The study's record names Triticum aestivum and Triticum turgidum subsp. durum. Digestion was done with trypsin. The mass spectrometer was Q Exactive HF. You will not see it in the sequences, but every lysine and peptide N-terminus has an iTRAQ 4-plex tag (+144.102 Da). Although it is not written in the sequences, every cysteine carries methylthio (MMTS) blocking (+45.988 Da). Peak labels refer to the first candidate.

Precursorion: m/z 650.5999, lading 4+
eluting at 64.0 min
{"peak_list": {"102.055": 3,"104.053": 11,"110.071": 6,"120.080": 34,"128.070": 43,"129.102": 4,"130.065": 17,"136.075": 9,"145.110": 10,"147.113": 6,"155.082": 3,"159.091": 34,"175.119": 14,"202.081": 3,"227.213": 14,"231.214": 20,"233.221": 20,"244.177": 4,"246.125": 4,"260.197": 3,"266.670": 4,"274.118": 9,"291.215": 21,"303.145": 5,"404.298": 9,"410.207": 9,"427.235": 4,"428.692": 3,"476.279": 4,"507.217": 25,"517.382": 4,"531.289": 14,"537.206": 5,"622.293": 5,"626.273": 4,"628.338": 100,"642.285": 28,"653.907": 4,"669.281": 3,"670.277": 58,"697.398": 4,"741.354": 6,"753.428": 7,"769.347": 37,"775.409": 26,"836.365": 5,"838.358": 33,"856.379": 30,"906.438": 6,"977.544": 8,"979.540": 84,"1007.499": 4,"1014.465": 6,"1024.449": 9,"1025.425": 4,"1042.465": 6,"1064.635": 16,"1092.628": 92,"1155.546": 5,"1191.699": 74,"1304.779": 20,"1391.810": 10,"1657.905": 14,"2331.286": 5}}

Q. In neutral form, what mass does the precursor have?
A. The neutral mass is 2598.370 Da, from (m/z − 1.00728) × 4.

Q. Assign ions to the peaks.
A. y1 +R (175.119) | y5 (531.289) | y6 +P (628.338) | y7 +F (775.409) | y8 +M (906.438) | y9 +T (1007.499) | b2++ +KD (266.670) | b6 (979.540) | b7 +I (1092.628) | b8 +V (1191.699) | b9 +L (1304.779) | b10 +S (1391.810) | b12++ +GG (753.428) | a7 (1064.635) | internal PG (155.082) | internal SGG (202.081) | M immonium (104.053) | F immonium (120.080) | Y immonium (136.075) | intact tag (145.110)

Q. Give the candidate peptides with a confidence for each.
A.
* KDLYGNIVLSGGSTMFPGIADR (firm)

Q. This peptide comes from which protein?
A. Actin (TRITD_1Av1G117040, A0A9R0UUA7, Triticum turgidum), residues 293 to 314 (other genes whose proteins hold it: 8).

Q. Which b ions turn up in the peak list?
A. b2, b6, b7, b8, b9, b10 and b12.

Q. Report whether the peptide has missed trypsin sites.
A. 1 (after K1).